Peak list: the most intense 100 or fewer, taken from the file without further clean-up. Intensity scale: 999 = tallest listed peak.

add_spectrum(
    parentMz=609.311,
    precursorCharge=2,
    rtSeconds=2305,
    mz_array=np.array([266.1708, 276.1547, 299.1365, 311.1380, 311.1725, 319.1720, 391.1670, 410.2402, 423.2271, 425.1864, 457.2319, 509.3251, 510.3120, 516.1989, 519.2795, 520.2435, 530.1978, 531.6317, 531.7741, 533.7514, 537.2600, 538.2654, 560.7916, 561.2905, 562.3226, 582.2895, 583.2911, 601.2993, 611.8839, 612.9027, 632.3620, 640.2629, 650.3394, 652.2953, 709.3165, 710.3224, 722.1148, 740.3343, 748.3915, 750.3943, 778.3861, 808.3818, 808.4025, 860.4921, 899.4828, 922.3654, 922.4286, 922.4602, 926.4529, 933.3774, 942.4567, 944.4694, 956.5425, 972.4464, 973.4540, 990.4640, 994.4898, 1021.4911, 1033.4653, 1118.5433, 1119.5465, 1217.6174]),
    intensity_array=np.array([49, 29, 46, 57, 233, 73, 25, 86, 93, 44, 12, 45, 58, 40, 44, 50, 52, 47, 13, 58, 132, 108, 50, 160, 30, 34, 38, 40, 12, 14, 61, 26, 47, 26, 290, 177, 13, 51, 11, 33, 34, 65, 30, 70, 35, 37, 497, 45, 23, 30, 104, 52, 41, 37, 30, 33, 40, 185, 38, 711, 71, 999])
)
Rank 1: VPVNVGDNFEK
Estimated confidence: confident, 99%
Modified residues: none
Elemental formula: C54H84N14O18
Share of listed intensity explained: 67%
Bonds covered: 9 of 10
Measured neutral mass: 1216.607 Da
Peptide ends: one end was not made by the enzyme
Stretches of unproven order: E10-K11
Fragment annotation:
* 1217.62 = precursor
* 1118.54 = y10
* 922.43 = y8
* 709.32 = y6
* 311.17 = int(PVN)
* 1021.49 = y9
* 710.32 = y6 isotope
* 537.26 = y4
* 942.46 = b9
* 423.23 = y3
* 410.24 = b4
* 1119.55 = y10 isotope
* 808.38 = y7
* 520.24 = y4-NH3
* 582.29 = int(PVNVGD)
* 778.39 = b8-NH3
* 276.15 = y2
* 652.30 = y5

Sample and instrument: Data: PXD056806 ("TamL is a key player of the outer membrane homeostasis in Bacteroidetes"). Taxon: Flavobacterium johnsoniae. Sample details: medium: CYE medium. Cleaved with trypsin. The instrument in this experiment was timsTOF Pro.